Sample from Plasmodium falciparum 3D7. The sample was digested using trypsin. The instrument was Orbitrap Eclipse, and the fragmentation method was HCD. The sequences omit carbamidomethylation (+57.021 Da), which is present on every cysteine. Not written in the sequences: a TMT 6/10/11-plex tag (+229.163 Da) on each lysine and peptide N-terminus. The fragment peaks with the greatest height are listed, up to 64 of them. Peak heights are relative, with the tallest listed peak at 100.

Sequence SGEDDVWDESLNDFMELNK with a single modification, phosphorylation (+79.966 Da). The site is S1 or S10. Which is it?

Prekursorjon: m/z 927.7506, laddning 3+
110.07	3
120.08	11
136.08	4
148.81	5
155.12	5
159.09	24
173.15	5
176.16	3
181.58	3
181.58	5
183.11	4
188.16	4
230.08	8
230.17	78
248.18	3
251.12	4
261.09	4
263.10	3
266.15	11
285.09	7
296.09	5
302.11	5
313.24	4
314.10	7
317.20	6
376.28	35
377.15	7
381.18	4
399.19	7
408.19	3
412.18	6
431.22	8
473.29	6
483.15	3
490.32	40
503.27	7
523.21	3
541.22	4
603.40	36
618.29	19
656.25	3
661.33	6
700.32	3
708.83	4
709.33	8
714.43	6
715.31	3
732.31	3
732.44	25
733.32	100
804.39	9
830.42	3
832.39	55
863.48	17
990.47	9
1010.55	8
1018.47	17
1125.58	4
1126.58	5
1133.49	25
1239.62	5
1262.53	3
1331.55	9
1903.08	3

S10 is the site: SGEDDVWDES[+79.9663]LNDFMELNK. Agreement with b5 at 733.32, b6 at 832.39 and b8 at 1133.49 is found for S10 but not for S1.

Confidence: confident, 99%
Assigned peaks:
| m/z | ion |
|---|---|
| 120.08 | imm. F |
| 159.09 | imm. W |
| 230.08 | internal ND |
| 230.17 | whole tag |
| 261.09 | internal ME |
| 263.10 | internal DF |
| 302.11 | internal WD |
| 317.20 | b1 |
| 376.28 | y1 |
| 377.15 | internal NDF |
| 473.29 | y2-NH3 |
| 490.32 | y2 |
| 503.27 | b3 |
| 603.40 | y3 |
| 618.29 | b4 |
| 714.43 | y4-H2O |
| 715.31 | b5-H2O |
| 732.44 | y4 |
| 733.32 | b5 |
| 804.39 | a6 |
| 832.39 | b6 |
| 863.48 | y5 |
| 990.47 | a7 |
| 1010.55 | y6 |
| 1018.47 | b7 |
| 1125.58 | y7 |
| 1126.58 | y7 iso1 |
| 1133.49 | b8 |
| 1239.62 | y8 |
| 1262.53 | b9 |
| 1331.55 | b10-H3PO4 |